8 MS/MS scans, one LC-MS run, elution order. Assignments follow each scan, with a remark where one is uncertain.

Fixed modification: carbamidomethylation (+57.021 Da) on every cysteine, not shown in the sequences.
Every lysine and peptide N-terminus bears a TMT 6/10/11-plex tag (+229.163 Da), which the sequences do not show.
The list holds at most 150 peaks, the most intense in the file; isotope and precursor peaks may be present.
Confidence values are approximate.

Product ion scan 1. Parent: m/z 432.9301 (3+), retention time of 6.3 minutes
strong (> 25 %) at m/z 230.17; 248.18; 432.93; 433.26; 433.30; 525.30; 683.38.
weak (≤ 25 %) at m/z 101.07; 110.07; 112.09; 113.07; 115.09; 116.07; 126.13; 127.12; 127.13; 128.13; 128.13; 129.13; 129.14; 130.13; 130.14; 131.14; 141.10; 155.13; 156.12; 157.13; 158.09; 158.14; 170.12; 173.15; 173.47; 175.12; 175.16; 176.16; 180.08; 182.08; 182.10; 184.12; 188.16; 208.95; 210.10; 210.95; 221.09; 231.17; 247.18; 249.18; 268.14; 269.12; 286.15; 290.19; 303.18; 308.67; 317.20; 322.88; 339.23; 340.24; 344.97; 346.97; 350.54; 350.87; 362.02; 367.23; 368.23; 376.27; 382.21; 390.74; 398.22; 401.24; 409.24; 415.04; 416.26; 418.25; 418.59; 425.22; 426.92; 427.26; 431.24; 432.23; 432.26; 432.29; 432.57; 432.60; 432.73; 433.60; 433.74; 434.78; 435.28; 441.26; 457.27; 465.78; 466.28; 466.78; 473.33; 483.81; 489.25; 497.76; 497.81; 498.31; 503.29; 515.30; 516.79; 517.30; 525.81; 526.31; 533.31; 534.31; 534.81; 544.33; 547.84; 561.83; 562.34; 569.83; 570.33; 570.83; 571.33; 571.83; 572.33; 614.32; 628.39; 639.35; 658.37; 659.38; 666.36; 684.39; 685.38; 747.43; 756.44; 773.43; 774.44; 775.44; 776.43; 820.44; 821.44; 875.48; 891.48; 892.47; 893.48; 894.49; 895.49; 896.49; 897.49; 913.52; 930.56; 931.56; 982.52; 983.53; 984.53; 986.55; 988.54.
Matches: unassigned

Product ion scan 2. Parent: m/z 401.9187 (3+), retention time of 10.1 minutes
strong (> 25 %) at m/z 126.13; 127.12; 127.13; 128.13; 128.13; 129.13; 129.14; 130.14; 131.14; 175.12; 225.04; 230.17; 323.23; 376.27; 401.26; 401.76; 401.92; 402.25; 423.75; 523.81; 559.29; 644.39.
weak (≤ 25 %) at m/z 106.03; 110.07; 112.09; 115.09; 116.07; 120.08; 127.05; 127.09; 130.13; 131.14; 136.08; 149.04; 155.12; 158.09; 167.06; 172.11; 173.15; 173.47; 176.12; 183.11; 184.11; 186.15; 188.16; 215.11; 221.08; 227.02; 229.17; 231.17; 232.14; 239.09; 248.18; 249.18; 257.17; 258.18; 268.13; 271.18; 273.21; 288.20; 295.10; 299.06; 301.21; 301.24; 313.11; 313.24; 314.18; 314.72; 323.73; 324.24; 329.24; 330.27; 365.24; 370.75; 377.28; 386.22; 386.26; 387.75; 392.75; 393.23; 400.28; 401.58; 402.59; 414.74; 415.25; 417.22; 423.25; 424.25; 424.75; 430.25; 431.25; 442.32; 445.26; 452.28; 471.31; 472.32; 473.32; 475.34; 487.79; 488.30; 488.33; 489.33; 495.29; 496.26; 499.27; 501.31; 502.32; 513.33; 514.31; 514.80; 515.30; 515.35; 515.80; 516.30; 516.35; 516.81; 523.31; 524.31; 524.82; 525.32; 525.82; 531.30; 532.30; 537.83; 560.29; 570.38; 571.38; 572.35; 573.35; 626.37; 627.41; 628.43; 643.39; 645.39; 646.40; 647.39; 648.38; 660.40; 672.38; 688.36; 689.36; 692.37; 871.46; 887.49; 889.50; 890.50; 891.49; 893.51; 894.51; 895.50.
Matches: unknown

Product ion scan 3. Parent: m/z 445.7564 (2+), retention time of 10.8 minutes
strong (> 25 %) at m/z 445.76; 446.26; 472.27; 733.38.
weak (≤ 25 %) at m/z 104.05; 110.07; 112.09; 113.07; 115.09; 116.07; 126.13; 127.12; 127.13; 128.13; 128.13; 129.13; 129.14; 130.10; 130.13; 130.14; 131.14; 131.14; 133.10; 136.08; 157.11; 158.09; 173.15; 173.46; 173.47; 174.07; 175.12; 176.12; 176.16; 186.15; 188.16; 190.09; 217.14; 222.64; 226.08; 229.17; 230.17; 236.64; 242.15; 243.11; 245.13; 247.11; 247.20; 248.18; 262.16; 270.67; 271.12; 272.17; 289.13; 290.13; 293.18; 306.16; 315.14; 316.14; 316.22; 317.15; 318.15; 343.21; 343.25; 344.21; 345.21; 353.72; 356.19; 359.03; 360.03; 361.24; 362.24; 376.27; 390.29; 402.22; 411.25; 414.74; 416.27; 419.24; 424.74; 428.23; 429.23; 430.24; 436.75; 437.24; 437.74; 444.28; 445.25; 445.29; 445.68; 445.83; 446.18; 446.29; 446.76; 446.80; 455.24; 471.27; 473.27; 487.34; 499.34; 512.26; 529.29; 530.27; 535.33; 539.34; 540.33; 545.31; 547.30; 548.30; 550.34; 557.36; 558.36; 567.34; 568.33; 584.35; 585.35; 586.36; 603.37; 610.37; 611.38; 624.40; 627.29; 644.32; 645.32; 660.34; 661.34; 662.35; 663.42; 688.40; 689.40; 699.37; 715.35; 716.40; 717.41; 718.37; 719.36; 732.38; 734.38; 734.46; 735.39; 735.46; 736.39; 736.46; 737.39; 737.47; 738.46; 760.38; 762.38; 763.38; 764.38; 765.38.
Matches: no peptide assigned

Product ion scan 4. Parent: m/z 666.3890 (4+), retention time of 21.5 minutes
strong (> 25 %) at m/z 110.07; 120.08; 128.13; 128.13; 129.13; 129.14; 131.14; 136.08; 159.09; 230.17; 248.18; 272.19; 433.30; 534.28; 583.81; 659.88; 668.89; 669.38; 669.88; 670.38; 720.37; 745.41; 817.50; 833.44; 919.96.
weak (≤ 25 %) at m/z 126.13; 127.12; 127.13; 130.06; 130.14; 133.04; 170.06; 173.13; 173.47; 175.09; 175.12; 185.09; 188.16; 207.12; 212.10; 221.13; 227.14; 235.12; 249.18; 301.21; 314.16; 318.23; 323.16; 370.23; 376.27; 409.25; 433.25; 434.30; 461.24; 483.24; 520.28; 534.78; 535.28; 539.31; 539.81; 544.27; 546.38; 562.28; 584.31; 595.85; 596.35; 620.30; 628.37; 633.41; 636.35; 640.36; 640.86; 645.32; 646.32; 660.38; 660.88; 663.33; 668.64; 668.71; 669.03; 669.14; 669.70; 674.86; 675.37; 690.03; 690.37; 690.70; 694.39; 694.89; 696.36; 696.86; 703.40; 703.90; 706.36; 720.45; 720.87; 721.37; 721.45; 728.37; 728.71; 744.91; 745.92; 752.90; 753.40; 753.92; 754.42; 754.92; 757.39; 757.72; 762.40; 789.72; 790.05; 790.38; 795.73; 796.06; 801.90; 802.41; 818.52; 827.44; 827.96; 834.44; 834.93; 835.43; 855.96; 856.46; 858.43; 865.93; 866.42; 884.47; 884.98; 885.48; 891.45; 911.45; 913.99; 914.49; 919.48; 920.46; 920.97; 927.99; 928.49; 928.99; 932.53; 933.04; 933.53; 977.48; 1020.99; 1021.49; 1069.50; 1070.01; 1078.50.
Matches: no confident match

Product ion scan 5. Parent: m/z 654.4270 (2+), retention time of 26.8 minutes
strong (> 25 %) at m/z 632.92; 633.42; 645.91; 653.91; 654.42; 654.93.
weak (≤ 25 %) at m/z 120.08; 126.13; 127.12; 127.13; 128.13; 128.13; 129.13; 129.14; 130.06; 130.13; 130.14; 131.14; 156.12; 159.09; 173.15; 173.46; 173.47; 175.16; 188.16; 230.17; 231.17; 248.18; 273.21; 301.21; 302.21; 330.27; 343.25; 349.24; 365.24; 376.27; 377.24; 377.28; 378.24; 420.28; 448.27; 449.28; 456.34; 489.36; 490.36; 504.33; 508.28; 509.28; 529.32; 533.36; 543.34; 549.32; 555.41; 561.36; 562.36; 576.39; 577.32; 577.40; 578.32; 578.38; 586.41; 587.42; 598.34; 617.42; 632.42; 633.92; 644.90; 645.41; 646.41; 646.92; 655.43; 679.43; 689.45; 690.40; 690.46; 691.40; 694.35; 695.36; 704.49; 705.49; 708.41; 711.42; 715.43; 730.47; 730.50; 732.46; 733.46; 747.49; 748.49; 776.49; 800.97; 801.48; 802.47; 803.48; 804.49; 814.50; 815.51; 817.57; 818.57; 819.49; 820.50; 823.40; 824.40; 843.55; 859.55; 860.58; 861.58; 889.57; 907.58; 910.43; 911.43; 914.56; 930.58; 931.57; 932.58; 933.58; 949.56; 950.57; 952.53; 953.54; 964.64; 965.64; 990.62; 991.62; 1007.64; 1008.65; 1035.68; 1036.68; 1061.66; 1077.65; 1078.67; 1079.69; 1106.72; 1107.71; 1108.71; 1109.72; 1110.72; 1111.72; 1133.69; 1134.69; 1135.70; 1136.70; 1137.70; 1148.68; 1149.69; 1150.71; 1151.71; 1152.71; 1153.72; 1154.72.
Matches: none found
A peptide near this m/z would explain some peaks: FAELIQK, charge 2, m/z 653.91; its peaks: y1 376.27, b2 448.27, y2 504.33, b3 577.32, y3 617.42, b4 690.40, b5 803.48, y5 859.55, y6 930.58

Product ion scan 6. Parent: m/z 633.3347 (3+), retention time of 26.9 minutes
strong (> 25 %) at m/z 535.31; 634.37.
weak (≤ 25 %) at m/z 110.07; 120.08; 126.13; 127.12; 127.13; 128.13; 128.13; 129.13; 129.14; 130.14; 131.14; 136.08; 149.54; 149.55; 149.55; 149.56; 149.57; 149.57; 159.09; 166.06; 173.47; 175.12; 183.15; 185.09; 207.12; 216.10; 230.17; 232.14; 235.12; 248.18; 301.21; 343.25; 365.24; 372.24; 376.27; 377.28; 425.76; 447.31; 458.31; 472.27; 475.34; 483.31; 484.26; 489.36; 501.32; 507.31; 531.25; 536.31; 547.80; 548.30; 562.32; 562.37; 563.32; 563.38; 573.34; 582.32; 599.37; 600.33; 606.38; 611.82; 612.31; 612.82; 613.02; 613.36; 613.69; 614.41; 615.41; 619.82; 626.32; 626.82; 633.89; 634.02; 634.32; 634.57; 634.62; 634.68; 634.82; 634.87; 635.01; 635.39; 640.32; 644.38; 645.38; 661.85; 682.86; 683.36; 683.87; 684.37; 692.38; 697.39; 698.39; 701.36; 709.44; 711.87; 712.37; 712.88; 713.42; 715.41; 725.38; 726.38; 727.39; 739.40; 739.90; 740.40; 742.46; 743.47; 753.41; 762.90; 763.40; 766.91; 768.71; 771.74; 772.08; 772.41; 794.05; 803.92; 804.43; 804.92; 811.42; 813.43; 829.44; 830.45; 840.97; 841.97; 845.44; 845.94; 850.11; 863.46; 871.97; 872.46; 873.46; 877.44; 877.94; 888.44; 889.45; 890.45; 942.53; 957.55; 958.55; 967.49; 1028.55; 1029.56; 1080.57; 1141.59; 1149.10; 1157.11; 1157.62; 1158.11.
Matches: no confident match

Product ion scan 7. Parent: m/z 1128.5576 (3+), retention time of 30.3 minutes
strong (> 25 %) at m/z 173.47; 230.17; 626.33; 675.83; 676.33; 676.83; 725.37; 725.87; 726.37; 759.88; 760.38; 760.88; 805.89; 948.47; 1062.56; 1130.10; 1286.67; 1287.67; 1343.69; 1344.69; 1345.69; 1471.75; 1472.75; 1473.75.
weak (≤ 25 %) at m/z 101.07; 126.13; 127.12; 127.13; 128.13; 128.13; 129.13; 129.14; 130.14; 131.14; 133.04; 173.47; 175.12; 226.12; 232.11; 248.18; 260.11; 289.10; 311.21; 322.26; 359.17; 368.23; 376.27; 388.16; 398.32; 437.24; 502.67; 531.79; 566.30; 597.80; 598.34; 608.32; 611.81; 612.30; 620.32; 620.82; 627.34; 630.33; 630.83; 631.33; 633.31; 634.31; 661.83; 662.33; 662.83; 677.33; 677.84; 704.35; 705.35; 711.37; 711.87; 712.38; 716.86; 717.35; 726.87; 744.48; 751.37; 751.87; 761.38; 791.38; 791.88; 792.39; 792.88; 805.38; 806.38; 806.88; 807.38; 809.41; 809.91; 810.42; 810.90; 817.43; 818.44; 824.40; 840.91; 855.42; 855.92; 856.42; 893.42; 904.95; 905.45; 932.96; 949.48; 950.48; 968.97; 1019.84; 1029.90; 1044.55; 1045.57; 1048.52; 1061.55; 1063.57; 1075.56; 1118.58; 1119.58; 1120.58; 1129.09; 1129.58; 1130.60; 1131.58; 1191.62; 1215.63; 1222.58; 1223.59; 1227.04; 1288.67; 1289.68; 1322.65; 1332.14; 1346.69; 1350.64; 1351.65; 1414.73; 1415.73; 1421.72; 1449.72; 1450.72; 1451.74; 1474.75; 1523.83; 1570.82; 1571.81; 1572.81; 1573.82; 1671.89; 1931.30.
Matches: no peptide assigned

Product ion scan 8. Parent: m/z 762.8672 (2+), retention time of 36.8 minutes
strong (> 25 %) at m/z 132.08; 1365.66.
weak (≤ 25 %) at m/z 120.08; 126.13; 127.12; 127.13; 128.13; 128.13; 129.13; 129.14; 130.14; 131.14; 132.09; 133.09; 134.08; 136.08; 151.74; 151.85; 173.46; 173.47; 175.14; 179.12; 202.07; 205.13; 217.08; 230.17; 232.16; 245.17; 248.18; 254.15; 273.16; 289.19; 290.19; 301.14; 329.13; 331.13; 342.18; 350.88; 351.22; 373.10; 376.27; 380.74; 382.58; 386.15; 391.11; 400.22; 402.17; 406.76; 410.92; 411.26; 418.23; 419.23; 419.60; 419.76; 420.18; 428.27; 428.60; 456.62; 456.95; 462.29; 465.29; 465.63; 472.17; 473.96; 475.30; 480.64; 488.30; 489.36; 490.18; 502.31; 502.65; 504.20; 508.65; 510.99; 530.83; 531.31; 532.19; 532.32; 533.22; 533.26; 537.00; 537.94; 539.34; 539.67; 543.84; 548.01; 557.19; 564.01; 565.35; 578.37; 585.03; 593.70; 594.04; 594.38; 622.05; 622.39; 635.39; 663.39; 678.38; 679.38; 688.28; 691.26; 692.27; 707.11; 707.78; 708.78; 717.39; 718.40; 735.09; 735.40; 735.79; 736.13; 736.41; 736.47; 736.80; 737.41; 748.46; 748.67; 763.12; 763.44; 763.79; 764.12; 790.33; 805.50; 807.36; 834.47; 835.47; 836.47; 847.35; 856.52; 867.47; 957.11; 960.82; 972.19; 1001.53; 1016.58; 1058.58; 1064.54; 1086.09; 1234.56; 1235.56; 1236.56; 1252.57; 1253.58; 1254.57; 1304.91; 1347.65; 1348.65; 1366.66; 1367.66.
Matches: unidentified

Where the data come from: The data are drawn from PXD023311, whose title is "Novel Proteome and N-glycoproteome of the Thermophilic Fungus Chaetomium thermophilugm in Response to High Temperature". Sample species: Thermochaetoides thermophila. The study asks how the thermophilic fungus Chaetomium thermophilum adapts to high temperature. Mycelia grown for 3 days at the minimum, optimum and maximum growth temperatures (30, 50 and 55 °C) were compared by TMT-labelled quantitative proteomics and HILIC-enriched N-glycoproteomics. Recorded for this sample: strain: CGMCC 3.17990; material: mycelium; medium: CCM medium; time: 3 days growth; temperature: 30, 50 and 55 °C mixed in one TMT set; fraction: 17. Protein cleavage by trypsin. Measured on Q Exactive Plus (HCD).